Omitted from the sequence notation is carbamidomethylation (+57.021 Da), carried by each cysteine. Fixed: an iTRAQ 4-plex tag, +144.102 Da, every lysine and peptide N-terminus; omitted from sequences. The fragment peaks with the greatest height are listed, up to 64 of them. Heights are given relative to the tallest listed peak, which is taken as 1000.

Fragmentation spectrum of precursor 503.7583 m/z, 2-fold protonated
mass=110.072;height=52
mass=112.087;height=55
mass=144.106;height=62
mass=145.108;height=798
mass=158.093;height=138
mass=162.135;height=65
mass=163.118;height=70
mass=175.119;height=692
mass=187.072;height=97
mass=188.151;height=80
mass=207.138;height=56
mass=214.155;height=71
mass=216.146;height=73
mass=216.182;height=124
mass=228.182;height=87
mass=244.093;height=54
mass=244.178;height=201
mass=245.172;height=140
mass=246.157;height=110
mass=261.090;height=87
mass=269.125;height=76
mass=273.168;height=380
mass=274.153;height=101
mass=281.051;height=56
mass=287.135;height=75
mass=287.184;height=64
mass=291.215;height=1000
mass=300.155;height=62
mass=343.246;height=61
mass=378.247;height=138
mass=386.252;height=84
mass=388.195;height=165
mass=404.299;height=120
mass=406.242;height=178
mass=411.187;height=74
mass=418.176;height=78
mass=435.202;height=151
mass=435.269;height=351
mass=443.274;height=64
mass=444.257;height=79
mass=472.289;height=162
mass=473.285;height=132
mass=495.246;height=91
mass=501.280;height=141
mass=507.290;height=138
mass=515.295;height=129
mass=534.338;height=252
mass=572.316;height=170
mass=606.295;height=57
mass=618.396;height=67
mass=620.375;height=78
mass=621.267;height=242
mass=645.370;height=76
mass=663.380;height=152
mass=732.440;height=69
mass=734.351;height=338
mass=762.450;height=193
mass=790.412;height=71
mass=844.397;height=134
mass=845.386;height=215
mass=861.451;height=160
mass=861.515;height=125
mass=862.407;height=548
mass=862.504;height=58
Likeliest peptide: QIGEMER
Confidence in the match: 99%
Lower-ranked matches: none
Monoisotopic mass: 1005.5035 Da | Error: -1.5 ppm | Share of listed intensity explained: 35% | Backbone bonds with an ion: 5 of 6 | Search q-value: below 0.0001 | Source protein: UBX domain-containing protein 11 (Ubxn11, Q9D572) | Residues: 137-143 | Organism: Mus musculus | Neutral mass: 1005.502 Da | Order not fixed by the main ion series: M5-E6
Fragment annotation:
whole tag 145.11
y1 175.12
b1 273.17
y6 734.35
y5 621.27
b4 572.32
y3 435.20
a1 245.17
y1-NH3 158.09
parent-NH3(2+) 495.25
b2 386.25
y3-NH3 418.18
y2-NH3 287.14
b3 443.27
int. IGE 300.16
immonium R-NH3 112.09

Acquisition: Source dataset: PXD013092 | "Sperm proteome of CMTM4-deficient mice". Taxonomy: Mus musculus. Recorded for this sample: material: sperm; itraq mix: Cmtm4 knockout and wild type. Proteolytic enzyme: trypsin. Measurements were performed with Q Exactive as the instrument.